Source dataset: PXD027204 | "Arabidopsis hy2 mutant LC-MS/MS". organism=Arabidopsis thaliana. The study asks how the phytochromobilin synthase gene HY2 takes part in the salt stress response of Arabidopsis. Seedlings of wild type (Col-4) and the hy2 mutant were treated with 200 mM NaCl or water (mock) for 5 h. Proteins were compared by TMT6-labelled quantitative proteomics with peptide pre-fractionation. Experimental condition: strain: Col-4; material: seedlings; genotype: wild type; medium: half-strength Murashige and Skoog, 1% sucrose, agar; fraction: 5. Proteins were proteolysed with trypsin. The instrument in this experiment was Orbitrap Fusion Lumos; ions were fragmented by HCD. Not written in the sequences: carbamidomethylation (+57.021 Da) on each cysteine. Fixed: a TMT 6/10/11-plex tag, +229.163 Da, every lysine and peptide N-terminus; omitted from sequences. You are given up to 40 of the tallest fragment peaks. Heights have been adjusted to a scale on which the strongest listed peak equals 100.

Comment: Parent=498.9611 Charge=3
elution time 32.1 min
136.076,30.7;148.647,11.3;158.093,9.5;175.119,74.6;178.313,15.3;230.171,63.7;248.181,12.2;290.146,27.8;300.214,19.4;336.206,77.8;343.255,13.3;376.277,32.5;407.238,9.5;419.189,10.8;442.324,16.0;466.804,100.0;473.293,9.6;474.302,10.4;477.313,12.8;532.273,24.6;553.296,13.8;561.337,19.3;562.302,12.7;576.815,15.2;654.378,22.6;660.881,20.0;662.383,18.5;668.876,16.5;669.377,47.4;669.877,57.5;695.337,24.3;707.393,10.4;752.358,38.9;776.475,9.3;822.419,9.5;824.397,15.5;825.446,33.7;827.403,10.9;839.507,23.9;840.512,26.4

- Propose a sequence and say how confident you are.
  1. IVYGGEKDR (strong)

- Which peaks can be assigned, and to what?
  - Imm-Y, 136.076
- y1-NH3, 158.093
- y1, 175.119
- intact tag, 230.171
- y2, 290.146
- b1, 343.255
- b2, 442.324
- y8++, 576.815
- b8++, 660.881

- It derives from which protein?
  Aldehyde dehydrogenase family 3 member H1 (ALDH3H1, Q70DU8), residues 316 to 324 (shared; other genes: 2).

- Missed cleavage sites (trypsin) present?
  Count: 1. Location: after K7.

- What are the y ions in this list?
  y1, y2 and y8.

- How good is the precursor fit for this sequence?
  +0.5 ppm, based on a calculated m/z of 498.9609.